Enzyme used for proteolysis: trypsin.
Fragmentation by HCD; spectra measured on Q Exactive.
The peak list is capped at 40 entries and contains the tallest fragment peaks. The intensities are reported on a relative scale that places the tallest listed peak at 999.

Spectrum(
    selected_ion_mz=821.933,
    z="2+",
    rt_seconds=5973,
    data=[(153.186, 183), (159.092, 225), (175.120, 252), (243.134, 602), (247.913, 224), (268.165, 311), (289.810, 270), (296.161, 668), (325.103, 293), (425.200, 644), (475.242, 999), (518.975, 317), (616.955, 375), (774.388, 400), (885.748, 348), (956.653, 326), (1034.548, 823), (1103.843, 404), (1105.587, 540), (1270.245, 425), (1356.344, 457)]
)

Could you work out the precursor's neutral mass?
Take the m/z, subtract 1.00728, multiply what remains by 2, and you get 1641.851 Da.

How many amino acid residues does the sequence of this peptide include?
Its length is 14 residues.

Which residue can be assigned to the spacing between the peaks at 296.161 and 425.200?
Gap of 129.039 observed, consistent with residue mass 129.043 for glutamate (E).

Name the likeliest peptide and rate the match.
{"(pyro)-QALELAFLIADHYR": "near certain, 99%"}

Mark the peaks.
175.120	y1
243.134	internal LE
268.165	a3
296.161	b3
425.200	b4
475.242	y3
774.388	y6
1034.548	y8
1105.587	y9

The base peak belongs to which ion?
The signal at m/z 475.242 corresponds to y3, namely the last 3 residues (HYR), charge 1+.

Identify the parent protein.
Phospho-2-dehydro-3-deoxyheptonate aldolase (MMYC01_200240, A0A175WHE6), residues 455 to 468.